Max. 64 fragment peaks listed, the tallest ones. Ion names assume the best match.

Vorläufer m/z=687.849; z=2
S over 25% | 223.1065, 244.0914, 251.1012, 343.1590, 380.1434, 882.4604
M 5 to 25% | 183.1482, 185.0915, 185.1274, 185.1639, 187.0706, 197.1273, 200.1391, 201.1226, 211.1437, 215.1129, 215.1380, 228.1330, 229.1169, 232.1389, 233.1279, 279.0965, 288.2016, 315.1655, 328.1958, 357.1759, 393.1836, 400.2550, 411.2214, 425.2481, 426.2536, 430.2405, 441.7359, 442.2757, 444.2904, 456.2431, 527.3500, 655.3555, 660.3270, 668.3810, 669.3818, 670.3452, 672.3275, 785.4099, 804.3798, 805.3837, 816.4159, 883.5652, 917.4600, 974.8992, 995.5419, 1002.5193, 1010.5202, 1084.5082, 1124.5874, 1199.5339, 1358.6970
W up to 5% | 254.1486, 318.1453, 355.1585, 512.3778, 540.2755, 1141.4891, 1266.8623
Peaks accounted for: y2 288.2016 | y6 672.3275 | y7 785.4099 | y8 882.4604 | y8^2 441.7359 | y9 995.5419 | y10 1124.5874 | b2 251.1012 | b3 380.1434 | a2 223.1065
Call: SYELPIEN(-17.03)GTIR
How sure: medium
Runners-up: nothing close
Observed mass: 1373.683 Da

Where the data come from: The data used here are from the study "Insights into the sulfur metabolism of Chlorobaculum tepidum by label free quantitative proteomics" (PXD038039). The biological material was derived from Chlorobaculum tepidum TLS. Experimental condition: material: whole cell lysate; time: 40 hours post incubation. Digestion: trypsin. Acquired with HCD fragmentation.